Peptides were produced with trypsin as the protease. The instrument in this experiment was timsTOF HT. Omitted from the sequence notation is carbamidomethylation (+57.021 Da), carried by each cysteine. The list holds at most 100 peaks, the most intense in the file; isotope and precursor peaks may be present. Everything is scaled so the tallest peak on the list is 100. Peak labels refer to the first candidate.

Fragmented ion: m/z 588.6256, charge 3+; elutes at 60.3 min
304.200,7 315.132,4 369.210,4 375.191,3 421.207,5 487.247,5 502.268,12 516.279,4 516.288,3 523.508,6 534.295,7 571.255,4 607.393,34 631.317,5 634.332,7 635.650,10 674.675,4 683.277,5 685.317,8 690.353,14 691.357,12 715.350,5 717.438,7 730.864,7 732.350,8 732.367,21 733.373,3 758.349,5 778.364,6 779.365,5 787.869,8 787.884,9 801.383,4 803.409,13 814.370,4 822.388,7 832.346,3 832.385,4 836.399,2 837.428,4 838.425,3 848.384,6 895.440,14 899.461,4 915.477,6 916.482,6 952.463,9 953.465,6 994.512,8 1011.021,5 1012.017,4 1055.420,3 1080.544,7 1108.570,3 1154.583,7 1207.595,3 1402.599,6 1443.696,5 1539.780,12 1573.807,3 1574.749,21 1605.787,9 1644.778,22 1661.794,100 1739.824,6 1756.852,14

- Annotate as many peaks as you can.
  - 502.27: y4
- 631.32: y5
- 732.37: y6
- 803.41: y7
- 1207.60: y10
- 315.13: b3
- 685.32: b6
- 848.38: b7
- 715.35: y6-17
- 899.46: y8-17
- 1443.70: b13-18
- 733.37: y6 M+1

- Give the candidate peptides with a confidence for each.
  DQALEQYLATEQAQR
Certainty: firm

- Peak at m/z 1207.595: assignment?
  The annotation at m/z 1207.595 is y10, which stands for the last 10 residues (QYLATEQAQR), charge 1+.

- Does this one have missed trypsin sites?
  None were missed.